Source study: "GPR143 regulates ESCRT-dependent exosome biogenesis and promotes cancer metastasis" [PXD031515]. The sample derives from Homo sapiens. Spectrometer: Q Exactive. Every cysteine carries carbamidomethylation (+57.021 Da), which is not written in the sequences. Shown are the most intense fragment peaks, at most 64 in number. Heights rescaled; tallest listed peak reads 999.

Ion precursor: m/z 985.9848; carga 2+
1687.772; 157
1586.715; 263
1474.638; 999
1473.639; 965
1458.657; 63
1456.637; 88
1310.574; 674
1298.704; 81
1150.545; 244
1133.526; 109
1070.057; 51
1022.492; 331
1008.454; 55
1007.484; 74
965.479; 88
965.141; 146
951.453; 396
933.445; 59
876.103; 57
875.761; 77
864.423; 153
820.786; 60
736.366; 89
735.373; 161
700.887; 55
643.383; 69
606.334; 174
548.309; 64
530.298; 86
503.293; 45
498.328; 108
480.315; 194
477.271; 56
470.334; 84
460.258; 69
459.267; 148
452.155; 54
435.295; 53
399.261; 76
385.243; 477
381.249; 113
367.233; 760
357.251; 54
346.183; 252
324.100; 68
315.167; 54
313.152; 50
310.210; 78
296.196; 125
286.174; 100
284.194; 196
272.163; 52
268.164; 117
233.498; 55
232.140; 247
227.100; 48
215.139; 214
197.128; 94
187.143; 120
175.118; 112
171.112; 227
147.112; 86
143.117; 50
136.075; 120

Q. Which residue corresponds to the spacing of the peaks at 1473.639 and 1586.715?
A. A gap of 113.076 fits leucine or isoleucine (L/I), residue mass 113.084.

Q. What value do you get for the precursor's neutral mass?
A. Computed: 1969.955 Da. Method: (m/z − 1.00728) × 2.

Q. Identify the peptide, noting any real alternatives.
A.
1) VAITIYCQASEEFLNGR, 99%

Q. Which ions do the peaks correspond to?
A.
imm Y 136.075
a(2) 143.117
b(2) 171.112
y(1) 175.118
internal-IT-28 187.143
internal-IT-18 197.128
internal-IT 215.139
y(2) 232.140
internal-AIT-18 268.164
b(3) 284.194
internal-AIT 286.174
internal-YC 324.100
y(3) 346.183
a(4) 357.251
b(4)-18 367.233
b(4) 385.243
internal-AITI 399.261
internal-YCQ 452.155
y(4) 459.267
a(5) 470.334
b(5)-18 480.315
b(5) 498.328
y(5) 606.334
b(6)-18 643.383
y(6) 735.373
y(6)+i 736.366
y(7) 864.423
y(8)-18 933.445
y(8) 951.453
y(9) 1022.492
y(10)-17 1133.526
y(10) 1150.545
y(11) 1310.574
y(12) 1473.639
y(12)+i 1474.638
y(13) 1586.715
y(14) 1687.772

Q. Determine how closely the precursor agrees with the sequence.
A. The m/z should be 985.9857 in theory, so the error is -0.9 ppm.